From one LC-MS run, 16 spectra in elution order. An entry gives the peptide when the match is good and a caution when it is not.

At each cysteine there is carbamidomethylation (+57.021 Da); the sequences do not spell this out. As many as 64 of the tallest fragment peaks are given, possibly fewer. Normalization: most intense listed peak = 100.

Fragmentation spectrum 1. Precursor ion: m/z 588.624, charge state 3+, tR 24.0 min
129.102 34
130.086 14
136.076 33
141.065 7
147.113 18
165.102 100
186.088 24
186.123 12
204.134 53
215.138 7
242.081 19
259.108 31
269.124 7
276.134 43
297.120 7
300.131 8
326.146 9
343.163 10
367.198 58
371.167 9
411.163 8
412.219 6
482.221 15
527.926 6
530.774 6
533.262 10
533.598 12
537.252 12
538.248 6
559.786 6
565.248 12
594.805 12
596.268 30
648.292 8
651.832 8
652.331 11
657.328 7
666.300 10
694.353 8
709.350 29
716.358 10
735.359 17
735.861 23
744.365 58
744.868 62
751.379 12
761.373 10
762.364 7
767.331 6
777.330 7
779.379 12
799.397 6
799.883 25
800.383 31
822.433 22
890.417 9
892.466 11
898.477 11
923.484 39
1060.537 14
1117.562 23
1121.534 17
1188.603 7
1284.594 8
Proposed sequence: FQGGANAGHTIINDYGK via the M+1 peak (confidence 0.99)
Fragment ions: 129.102 (y1-H2O), 130.086 (y1-NH3), 136.076 (imm Y), 147.113 (y1), 186.088 (int(QG)), 186.123 (y2-H2O), 204.134 (y2), 215.138 (int(TI)), 259.108 (b2-NH3), 276.134 (b2), 300.131 (int(GGAN)), 343.163 (int(IND)), 367.198 (y3), 482.221 (y4), 530.774 (y9²⁺), 594.805 (y11²⁺), 596.268 (y5), 651.832 (y12²⁺), 652.331 (y12²⁺ iso1), 709.350 (y6), 735.359 (y15-H2O²⁺), 735.861 (y15-H2O²⁺ iso1), 744.365 (y15²⁺), 744.868 (y15²⁺ iso1), 799.397 (y16-H2O²⁺), 822.433 (y7), 923.484 (y8), 1060.537 (y9), 1117.562 (y10), 1188.603 (y11)

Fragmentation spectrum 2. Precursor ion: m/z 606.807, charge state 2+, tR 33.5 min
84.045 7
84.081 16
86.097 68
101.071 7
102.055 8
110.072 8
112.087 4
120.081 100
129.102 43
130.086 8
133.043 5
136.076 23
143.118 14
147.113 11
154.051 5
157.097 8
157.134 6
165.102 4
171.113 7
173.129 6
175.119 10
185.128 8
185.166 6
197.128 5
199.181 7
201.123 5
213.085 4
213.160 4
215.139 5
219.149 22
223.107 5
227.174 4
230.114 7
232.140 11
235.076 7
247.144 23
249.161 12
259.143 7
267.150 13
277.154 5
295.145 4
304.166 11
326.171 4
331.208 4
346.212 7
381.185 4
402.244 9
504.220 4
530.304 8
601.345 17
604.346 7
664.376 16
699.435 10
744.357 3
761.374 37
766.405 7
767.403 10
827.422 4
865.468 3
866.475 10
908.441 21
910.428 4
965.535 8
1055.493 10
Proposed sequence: GVFFCAQAVGR via the M+1 peak (confidence 0.99)
Fragment ions: 84.045 (imm Q-NH3), 101.071 (imm Q), 112.087 (imm R-NH3), 120.081 (imm F), 129.102 (a2), 133.043 (imm C(cam)), 157.097 (b2), 175.119 (y1), 232.140 (y2), 304.166 (b3), 331.208 (y3), 381.185 (y7²⁺), 402.244 (y4), 530.304 (y5), 601.345 (y6), 744.357 (y7-NH3), 761.374 (y7), 908.441 (y8), 1055.493 (y9)

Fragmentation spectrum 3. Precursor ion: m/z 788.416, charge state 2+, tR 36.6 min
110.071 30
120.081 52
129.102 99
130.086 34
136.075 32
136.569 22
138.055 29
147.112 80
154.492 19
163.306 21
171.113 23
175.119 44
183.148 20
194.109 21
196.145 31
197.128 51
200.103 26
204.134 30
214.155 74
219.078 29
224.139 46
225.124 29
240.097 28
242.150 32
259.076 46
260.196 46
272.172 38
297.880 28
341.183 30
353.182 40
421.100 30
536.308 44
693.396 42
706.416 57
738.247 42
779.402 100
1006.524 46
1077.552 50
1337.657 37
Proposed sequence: QIQQANADGIEFLK via the M+1 peak (confidence 0.99)
Fragment ions: 120.081 (imm F), 129.102 (y1-H2O), 130.086 (y1-NH3), 147.112 (y1), 171.113 (int(GI)), 200.103 (int(QA)), 214.155 (a2), 224.139 (b2-H2O), 225.124 (b2-NH3), 242.150 (b2), 260.196 (y2), 353.182 (b3-NH3), 536.308 (y4), 706.416 (y6), 779.402 (parent-NH3²⁺), 1006.524 (y9), 1077.552 (y10)

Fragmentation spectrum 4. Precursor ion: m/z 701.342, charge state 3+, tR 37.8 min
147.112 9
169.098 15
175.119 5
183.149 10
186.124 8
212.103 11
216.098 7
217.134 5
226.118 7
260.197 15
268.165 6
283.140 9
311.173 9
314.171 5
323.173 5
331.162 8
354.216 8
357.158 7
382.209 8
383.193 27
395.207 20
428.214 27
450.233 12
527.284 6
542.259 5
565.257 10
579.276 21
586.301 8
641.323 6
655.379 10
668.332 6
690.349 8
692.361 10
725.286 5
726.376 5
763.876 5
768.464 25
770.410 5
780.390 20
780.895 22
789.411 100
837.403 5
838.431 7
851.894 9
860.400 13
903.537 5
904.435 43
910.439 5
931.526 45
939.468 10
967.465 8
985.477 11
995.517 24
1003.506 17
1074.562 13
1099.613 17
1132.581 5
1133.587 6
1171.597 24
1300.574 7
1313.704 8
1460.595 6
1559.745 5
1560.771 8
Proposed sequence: APNVCPVCAHPQAYFEIK via the M+1 peak (confidence 0.99)
Fragment ions: 147.112 (y1), 169.098 (b2), 260.197 (y2), 283.140 (b3), 354.216 (a4), 382.209 (b4), 770.410 (y6), 780.390 (y13²⁺), 780.895 (y13²⁺ iso1), 851.894 (y14-NH3²⁺), 860.400 (y14²⁺), 995.517 (y8), 1132.581 (y9), 1133.587 (y9 iso1)

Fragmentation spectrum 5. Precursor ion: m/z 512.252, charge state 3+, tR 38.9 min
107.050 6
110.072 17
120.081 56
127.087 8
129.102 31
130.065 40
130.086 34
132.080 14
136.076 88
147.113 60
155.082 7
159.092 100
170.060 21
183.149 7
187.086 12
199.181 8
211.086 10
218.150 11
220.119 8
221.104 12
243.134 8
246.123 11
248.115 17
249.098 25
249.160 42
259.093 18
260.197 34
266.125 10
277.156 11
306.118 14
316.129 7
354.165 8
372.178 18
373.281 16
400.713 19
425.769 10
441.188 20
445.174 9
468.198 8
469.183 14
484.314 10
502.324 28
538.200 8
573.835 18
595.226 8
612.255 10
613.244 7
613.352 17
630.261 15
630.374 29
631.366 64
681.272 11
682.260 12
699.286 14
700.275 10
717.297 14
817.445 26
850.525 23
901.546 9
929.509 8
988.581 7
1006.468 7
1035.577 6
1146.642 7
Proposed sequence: QHGYSGSWEELLK via the M+1 peak (confidence 0.99)
Fragment ions: 110.072 (imm H), 129.102 (y1-H2O), 130.086 (y1-NH3), 136.076 (imm Y), 147.113 (y1), 159.092 (imm W), 243.134 (int(EL)), 248.115 (b2-H2O), 249.098 (b2-NH3), 259.093 (int(EE)), 260.197 (y2), 266.125 (b2), 306.118 (b3-NH3), 316.129 (int(WE)), 354.165 (int(EEL-H2O)), 372.178 (int(EEL)), 373.281 (y3), 400.713 (y6-NH3²⁺), 445.174 (int(WEE)), 468.198 (b4-H2O), 469.183 (b4-NH3), 484.314 (y4-H2O), 502.324 (y4), 612.255 (b6-H2O), 613.352 (y5-H2O), 630.261 (b6), 631.366 (y5), 699.286 (b7-H2O), 700.275 (b7-NH3), 717.297 (b7), 817.445 (y6)

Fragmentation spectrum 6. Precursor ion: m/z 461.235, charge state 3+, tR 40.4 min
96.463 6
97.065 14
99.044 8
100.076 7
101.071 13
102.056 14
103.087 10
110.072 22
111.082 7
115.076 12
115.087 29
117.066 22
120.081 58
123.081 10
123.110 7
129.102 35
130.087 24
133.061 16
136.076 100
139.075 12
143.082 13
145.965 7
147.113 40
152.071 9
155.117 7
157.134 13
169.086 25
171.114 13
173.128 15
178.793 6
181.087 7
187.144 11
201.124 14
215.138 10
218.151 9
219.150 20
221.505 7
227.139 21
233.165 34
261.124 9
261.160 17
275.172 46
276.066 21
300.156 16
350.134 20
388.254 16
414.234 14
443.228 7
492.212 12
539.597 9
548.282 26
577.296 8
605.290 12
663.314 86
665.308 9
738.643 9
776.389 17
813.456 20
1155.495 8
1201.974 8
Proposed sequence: AAIGEYLDCIGAK via the M+1 peak (confidence 0.99)
Fragment ions: 102.056 (imm E), 115.087 (a2), 129.102 (y1-H2O), 130.087 (y1-NH3), 136.076 (imm Y), 143.082 (b2), 147.113 (y1), 201.124 (y2-NH3), 218.151 (y2), 275.172 (y3), 300.156 (int(IGE)), 350.134 (int(GEY)), 388.254 (y4), 548.282 (y5), 577.296 (a6), 605.290 (b6), 663.314 (y6), 776.389 (y7)

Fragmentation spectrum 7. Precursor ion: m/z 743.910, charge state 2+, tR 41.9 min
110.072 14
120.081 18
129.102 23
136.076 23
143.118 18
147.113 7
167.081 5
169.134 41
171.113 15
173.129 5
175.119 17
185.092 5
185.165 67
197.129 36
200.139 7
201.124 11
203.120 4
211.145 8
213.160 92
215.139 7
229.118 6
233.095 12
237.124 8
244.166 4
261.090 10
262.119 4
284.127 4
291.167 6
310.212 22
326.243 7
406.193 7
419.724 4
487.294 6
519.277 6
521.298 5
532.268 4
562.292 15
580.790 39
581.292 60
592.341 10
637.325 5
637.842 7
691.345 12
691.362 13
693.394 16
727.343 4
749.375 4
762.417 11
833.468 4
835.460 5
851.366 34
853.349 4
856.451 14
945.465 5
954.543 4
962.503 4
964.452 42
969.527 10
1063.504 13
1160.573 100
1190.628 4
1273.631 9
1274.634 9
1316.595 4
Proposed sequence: VIIPVLCEGSGSVR via the M+1 peak (confidence 0.99)
Fragment ions: 169.134 (int(PV-CO)), 175.119 (y1), 185.165 (a2), 197.129 (int(PV)), 211.145 (int(IP)), 213.160 (b2), 310.212 (int(IPV)), 326.243 (b3), 532.268 (y10²⁺), 562.292 (y6), 580.790 (y11²⁺), 581.292 (y11²⁺ iso1), 637.325 (y12²⁺), 691.345 (y7), 851.366 (y8), 964.452 (y9), 1160.573 (y11)

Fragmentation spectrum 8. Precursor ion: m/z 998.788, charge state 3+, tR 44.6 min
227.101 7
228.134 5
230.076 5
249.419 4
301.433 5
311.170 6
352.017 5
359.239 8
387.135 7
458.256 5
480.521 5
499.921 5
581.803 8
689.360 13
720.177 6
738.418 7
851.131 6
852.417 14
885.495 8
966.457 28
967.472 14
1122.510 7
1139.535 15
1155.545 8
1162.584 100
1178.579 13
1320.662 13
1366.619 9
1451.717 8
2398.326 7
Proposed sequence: KLYDYLNDNPECM[+15.9949]SAPVNYTNDIAR via the M+2 peak (confidence 0.70); else KLYDYLNDNP[+15.9949]ECMSAPVNYTNDIAR via the M+2 peak (confidence 0.20); else another sequence or form (confidence 0.10)
Fragment ions, assuming the first: 227.101 (int(PE)), 228.134 (int(LN)), 230.076 (int(ND)), 311.170 (int(PVN)), 359.239 (y3), 387.135 (int(PEC)), 581.803 (y10²⁺), 689.360 (y6), 852.417 (y7), 966.457 (y8), 1122.510 (b9-NH3), 1139.535 (b9), 1162.584 (y10), 1320.662 (y12)

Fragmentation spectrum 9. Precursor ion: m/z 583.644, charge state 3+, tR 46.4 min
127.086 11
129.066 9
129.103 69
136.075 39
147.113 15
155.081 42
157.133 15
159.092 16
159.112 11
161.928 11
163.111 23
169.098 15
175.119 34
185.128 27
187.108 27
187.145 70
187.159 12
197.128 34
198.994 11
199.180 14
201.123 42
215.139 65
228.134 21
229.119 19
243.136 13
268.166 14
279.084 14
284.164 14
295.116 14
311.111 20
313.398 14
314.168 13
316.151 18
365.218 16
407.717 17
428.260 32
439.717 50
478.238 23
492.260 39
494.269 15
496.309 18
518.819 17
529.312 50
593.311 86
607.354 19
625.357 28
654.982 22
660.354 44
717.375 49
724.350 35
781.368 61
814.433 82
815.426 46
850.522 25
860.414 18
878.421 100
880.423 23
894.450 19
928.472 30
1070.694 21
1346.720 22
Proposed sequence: LTLSVELNPGMTAM[+15.9949]VR via the M+1 peak (confidence 0.90)
Fragment ions: 175.119 (y1), 187.145 (a2), 197.128 (b2-H2O), 215.139 (b2), 316.151 (int(SVE)), 407.717 (y8-CH4SO²⁺), 428.260 (y4-CH4SO), 439.717 (y8²⁺), 492.260 (y4), 496.309 (b5-H2O), 529.312 (y5-CH4SO), 593.311 (y5), 625.357 (b6-H2O), 660.354 (y6-CH4SO), 717.375 (y7-CH4SO), 724.350 (y6), 781.368 (y7), 860.414 (y8-H2O), 878.421 (y8), 928.472 (y9-CH4SO)

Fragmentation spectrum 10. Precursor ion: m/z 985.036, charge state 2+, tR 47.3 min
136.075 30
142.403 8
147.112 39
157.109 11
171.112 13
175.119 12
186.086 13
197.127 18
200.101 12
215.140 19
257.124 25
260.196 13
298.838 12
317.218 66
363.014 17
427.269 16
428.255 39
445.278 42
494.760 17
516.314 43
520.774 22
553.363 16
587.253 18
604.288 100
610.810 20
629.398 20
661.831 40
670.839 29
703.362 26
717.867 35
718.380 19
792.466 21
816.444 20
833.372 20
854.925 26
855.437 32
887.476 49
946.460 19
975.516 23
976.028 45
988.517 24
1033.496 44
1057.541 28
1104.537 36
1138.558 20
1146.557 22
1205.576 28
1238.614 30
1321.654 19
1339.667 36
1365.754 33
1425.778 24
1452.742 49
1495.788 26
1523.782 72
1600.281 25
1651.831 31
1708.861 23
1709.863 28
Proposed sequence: RFGGADVLATSYTLAQGIK via the M+1 peak (confidence 0.99)
Fragment ions: 136.075 (imm Y), 147.112 (y1), 171.112 (int(GI)), 186.086 (int(QG)), 197.127 (int(TL-H2O)), 200.101 (int(AQ)), 215.140 (int(TL)), 257.124 (int(AQG)), 260.196 (y2), 317.218 (y3), 427.269 (y4-H2O), 428.255 (y4-NH3), 445.278 (y4), 494.760 (b10²⁺), 516.314 (y5), 587.253 (b6-NH3), 604.288 (b6), 610.810 (b12-H2O²⁺), 629.398 (y6), 661.831 (b13-NH3²⁺), 703.362 (b7), 717.867 (b14-H2O²⁺), 816.444 (b8), 854.925 (b17²⁺), 887.476 (b9), 975.516 (parent-H2O²⁺), 976.028 (parent-NH3²⁺), 988.517 (b10), 1057.541 (b11-H2O), 1238.614 (b12), 1321.654 (b13-H2O), 1339.667 (b13), 1452.742 (b14), 1495.788 (a15), 1523.782 (b15), 1651.831 (b16), 1708.861 (b17), 1709.863 (b17 iso1)

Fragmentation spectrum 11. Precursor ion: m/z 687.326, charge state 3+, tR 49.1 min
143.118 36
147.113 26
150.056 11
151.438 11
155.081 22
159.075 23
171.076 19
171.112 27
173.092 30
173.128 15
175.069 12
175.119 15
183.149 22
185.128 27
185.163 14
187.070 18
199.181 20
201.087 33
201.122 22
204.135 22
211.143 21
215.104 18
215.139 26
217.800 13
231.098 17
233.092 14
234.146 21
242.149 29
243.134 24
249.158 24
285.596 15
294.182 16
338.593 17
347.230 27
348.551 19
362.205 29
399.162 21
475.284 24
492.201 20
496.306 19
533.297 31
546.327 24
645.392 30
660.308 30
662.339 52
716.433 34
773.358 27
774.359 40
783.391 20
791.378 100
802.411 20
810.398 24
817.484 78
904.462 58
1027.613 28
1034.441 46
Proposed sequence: AEIGEYVDNYIEEGELSK via the M+2 peak (confidence 0.90)
Fragment ions: 147.113 (y1), 173.092 (a2), 201.087 (b2), 234.146 (y2), 347.230 (y3), 533.297 (y5), 662.339 (y6), 773.358 (y7-H2O), 774.359 (y7-NH3), 791.378 (y7), 904.462 (y8)

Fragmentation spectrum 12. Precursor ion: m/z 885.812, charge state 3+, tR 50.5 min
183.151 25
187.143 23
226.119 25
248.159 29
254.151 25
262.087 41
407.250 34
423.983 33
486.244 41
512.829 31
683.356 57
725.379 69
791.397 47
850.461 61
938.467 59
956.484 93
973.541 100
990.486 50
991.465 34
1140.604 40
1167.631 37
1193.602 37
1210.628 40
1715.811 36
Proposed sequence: GVLHEFSSVPGVKEDVPEIIM[+15.9949]NIK via the M+2 peak (confidence 0.55); else another sequence or form (confidence 0.45)
Fragment ions: 254.151 (int(VPG)), 262.087 (int(M[+15.9949]N)), 683.356 (b6), 725.379 (b14-NH3²⁺), 791.397 (b15²⁺), 938.467 (b9-H2O), 956.484 (b9), 973.541 (y8), 1140.604 (b21²⁺)

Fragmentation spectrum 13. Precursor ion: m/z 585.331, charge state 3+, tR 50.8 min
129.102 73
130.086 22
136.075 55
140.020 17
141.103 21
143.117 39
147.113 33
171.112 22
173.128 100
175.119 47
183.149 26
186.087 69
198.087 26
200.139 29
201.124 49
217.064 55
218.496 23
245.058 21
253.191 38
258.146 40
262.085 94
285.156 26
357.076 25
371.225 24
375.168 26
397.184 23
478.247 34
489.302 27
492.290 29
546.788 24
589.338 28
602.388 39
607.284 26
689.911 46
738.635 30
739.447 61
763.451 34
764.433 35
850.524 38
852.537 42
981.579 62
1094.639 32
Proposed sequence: M[+15.9949]NIGQVLEIHLSLAAK via the M+1 peak (confidence 0.99)
Fragment ions: 129.102 (y1-H2O), 130.086 (y1-NH3), 147.113 (y1), 198.087 (b2-CH4SO), 200.139 (y2-H2O), 201.124 (y2-NH3), 245.058 (b2-NH3), 262.085 (b2), 285.156 (int(NIG)), 375.168 (b3), 489.302 (y5), 602.388 (y6), 689.911 (y13²⁺), 739.447 (y7), 852.537 (y8), 981.579 (y9), 1094.639 (y10)

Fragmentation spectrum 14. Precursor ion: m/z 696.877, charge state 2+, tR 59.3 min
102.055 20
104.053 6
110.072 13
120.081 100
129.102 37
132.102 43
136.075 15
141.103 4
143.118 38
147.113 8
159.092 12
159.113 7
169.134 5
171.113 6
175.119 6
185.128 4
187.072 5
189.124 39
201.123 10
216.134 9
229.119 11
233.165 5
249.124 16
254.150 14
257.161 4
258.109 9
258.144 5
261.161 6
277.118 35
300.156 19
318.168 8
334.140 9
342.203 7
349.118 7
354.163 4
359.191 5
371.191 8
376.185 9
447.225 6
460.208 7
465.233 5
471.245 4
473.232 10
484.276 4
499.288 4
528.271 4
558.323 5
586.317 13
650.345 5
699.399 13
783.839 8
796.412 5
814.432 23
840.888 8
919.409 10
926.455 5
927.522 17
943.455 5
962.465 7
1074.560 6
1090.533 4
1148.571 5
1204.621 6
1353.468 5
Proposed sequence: SKQEILDIFEGI via the M+1 peak (confidence 0.99)
Fragment ions: 102.055 (imm E), 120.081 (imm F), 132.102 (y1), 171.113 (y2-H2O), 187.072 (int(EG)), 189.124 (y2), 201.123 (int(LD-CO)), 216.134 (b2), 229.119 (int(LD)), 233.165 (int(IF-CO)), 249.124 (int(FE-CO)), 257.161 (int(KQ)), 258.109 (int(QE)), 261.161 (int(IF)), 277.118 (int(FE)), 300.156 (y3-H2O), 318.168 (y3), 334.140 (int(FEG)), 342.203 (int(ILD)), 371.191 (int(QEI)), 376.185 (int(DIF)), 447.225 (y4-H2O), 465.233 (y4), 471.245 (int(EILD)), 473.232 (b4), 484.276 (int(QEIL)), 499.288 (int(KQEI)), 558.323 (a5), 586.317 (b5), 699.399 (b6), 796.412 (b7-H2O), 814.432 (b7), 927.522 (b8)

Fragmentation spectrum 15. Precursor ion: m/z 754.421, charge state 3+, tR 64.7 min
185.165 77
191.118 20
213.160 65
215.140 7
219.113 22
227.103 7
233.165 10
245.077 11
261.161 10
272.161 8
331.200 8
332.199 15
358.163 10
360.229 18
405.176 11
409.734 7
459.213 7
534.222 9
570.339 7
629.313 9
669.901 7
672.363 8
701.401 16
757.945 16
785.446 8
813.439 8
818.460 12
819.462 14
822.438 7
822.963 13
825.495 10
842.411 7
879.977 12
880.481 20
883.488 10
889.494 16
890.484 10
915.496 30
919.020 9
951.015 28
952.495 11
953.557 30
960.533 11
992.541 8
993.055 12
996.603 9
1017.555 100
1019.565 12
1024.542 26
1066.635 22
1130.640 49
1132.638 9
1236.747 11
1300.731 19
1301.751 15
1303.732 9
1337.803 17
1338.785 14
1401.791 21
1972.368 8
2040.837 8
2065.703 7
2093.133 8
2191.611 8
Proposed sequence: VLFAADELTGLIGAAALM[+15.9949]RPSK via the M+1 peak (confidence 0.99)
Fragment ions: 185.165 (a2), 191.118 (int(FA-CO)), 213.160 (b2), 215.140 (int(LT)), 219.113 (int(FA)), 233.165 (int(LF-CO)), 245.077 (int(DE)), 261.161 (int(LF)), 272.161 (int(LTG)), 331.200 (y3), 332.199 (int(LFA)), 358.163 (int(DEL)), 360.229 (b3), 405.176 (int(FAAD)), 409.734 (y7²⁺), 459.213 (int(DELT)), 570.339 (y5-CH4SO), 701.401 (y14²⁺), 757.945 (y15²⁺), 818.460 (y7), 819.462 (y7 iso1), 825.495 (y8-CH4SO), 879.977 (y17²⁺), 880.481 (y17²⁺ iso1), 889.494 (y8), 915.496 (y18²⁺), 919.020 (y19-CH4SO²⁺), 951.015 (y19²⁺), 953.557 (y10-CH4SO), 960.533 (y9), 1017.555 (y10), 1024.542 (y20²⁺), 1066.635 (y11-CH4SO), 1130.640 (y11), 1236.747 (y13-CH4SO), 1300.731 (b13), 1337.803 (y14-CH4SO), 1401.791 (y14)

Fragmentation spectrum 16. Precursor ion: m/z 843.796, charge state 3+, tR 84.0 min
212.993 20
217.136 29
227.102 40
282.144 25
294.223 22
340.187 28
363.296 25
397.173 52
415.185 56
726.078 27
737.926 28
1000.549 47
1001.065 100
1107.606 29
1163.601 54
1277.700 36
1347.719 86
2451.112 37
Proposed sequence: EGLDIPEITLVAILDADKEGFLR via the M+2 peak (confidence 0.60); else another sequence or form (confidence 0.40)
Fragment ions: 227.102 (int(PE)), 282.144 (b3-H2O), 340.187 (int(IPE)), 397.173 (b4-H2O), 415.185 (b4), 1000.549 (y18²⁺), 1163.601 (y10), 1347.719 (y12)

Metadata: Species listed for the study: Anaerostipes caccae and Pseudoramibacter alactolyticus. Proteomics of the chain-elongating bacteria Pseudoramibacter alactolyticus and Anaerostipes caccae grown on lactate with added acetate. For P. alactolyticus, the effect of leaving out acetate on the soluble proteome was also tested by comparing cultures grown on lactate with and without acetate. Mid-exponential cell pellets lysed by bead beating in deoxycholate/B-PER, TCA precipitation, reduction/alkylation, trypsin digestion, C18 tip cleanup; label-free nanoLC-MS/MS on Q Exactive, C18, positive mode, Top10 DDA. Recorded for this sample: material: cells; time: mid-exponential phase. Cleaved with trypsin. Instrument: Q Exactive (fragmentation by HCD).